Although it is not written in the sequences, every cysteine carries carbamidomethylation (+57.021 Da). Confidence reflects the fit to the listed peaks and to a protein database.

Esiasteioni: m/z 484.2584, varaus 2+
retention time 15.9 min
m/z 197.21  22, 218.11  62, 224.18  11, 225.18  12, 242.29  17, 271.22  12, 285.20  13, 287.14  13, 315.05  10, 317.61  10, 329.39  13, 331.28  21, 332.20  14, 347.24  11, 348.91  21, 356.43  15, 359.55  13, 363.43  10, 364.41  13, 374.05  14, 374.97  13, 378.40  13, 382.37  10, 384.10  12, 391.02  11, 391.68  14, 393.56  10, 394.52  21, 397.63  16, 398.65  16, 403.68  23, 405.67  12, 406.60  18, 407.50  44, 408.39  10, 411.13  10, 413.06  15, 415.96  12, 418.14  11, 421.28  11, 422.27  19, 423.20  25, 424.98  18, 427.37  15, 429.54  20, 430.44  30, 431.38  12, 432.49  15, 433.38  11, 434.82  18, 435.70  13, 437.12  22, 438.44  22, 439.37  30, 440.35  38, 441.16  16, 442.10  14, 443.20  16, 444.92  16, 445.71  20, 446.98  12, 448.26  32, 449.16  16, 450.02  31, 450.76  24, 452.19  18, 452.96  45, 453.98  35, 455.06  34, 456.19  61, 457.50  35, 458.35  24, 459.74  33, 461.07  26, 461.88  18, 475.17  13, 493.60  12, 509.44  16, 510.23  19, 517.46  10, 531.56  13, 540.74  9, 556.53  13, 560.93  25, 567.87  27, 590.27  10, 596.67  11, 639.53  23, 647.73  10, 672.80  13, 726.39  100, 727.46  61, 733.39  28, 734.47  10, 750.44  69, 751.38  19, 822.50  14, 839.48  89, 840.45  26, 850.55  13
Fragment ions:
mz,ion
218.11,y_2 +AK
347.24,y_3 +E
510.23,y_4 +Y
726.39,y_6 +SE
839.48,y_7 +L
242.29,b_2 +KL
750.44,b_6
224.18,b_2-H2O
225.18,b_2-NH3
440.35,b_4-H2O
733.39,b_6-NH3
727.46,y_6 13C
734.47,b_6-NH3 13C
751.38,b_6 13C
840.45,y_7 13C
First choice: KLSEYEAK
Reliability: 0.99
Calculated monoisotopic mass: 966.5022 Da
Explained intensity: 27%
Backbone bonds with an ion: 5 of 7
Precursor neutral mass: 966.502 Da
Order not fixed by the main ion series: S3-E4, A7-K8

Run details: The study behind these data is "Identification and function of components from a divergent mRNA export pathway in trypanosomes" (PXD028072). Taxon: Trypanosoma cruzi Dm28c. The sample: strain: Dm28c; genotype: wild type. Enzymatic digestion was performed using trypsin. Acquisition was done on LTQ Orbitrap XL ETD. Fragment tolerance: 0.5 m/z.